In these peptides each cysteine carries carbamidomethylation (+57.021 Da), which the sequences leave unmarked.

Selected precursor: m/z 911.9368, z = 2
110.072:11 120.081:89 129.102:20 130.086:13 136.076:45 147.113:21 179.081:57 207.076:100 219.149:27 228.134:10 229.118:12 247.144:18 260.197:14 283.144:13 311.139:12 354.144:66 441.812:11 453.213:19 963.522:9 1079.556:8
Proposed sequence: [Carbamyl]-YFVEYDGGNTFNILK
Confidence: toss-up
Observed mass: 1821.859 Da
Marked peaks:
110.072 11 unassigned
120.081 89 Imm-F
129.102 20 y1-H2O
130.086 13 y1-NH3
136.076 45 Imm-Y
147.113 21 y1
179.081 57 a1
207.076 100 b1
219.149 27 internal FV-CO
228.134 10 internal NI
229.118 12 internal VE
247.144 18 internal FV
260.197 14 y2
283.144 13 unassigned
311.139 12 unassigned
354.144 66 b2
441.812 11 unassigned
453.213 19 b3
963.522 9 y9
1079.556 8 unassigned

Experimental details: organism=Rattus norvegicus. Experimental condition: method: nanoLC-MS/MS, data-dependent acquisition, label-free. The digest was prepared with trypsin.